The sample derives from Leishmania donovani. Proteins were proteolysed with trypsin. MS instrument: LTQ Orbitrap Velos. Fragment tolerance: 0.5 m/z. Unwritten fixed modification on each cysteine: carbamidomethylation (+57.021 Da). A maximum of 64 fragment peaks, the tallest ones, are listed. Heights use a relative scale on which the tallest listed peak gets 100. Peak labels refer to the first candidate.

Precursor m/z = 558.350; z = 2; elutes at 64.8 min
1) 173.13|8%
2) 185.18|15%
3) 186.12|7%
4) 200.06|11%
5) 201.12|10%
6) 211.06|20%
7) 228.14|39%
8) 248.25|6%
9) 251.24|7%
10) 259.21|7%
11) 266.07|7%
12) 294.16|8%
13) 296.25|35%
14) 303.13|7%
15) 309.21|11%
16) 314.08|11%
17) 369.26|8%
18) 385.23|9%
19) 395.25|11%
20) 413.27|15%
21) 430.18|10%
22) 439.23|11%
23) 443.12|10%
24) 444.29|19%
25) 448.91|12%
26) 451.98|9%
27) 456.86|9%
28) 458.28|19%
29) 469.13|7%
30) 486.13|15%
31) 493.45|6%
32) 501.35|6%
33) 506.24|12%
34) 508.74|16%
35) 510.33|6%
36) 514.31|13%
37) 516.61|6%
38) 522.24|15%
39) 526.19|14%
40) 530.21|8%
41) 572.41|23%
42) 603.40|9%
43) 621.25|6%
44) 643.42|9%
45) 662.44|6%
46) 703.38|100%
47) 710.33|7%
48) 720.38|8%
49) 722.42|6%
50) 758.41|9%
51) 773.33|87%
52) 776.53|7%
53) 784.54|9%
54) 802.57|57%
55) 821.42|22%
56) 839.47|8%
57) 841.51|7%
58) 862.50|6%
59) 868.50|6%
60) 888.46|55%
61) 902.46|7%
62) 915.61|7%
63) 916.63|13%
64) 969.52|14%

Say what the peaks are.
248.25 (y2), 444.29 (y4), 572.41 (y5), 703.38 (y6), 802.57 (y7), 915.61 (y8), 458.28 (y8(2+)), 508.74 (y9(2+)), 201.12 (b2), 314.08 (b3), 413.27 (b4), 868.50 (b8), 969.52 (b9), 296.25 (b3-18), 395.25 (b4-18), 173.13 (a2), 385.23 (a4)

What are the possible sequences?
VTLVMKPVTK (confidence 99%)

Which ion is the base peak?
The peak at m/z 703.38 is the ion y6, which here means the last 6 residues (MKPVTK), charge 1+.

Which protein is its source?
Hypothetical_protein_conserved (LDHU3_11.1260, A0A6J8F9L4), residues 136 to 145.

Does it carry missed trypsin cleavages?
Count: 0.